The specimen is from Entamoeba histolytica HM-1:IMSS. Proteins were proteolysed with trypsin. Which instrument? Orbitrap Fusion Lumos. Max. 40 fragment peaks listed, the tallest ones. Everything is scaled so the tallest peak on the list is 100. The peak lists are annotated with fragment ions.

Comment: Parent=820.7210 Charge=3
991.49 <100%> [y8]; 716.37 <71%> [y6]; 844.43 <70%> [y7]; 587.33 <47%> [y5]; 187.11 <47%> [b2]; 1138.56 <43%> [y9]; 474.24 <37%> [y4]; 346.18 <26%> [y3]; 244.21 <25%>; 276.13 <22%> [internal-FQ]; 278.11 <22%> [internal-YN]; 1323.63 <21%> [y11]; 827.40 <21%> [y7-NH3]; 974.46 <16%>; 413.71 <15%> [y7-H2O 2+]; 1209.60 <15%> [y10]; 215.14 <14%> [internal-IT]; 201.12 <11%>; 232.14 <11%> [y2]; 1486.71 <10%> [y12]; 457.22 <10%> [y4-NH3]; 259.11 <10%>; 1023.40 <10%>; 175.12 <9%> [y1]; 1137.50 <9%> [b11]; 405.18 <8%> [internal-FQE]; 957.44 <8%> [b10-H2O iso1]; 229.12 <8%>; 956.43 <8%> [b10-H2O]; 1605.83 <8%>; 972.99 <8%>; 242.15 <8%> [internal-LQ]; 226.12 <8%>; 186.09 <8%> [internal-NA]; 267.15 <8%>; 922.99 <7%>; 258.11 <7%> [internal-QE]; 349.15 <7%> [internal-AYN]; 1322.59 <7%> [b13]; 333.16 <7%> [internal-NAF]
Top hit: SVITNDGDTAYNAFFQELQNGR, very high
Theoretical neutral mass: 2459.1353 Da
Mass error: +2.4 ppm
Source protein: Tubulin alpha chain (EHI_010530, C4LYU0)
Protein positions: 45-66
Precursor neutral mass: 2459.141 Da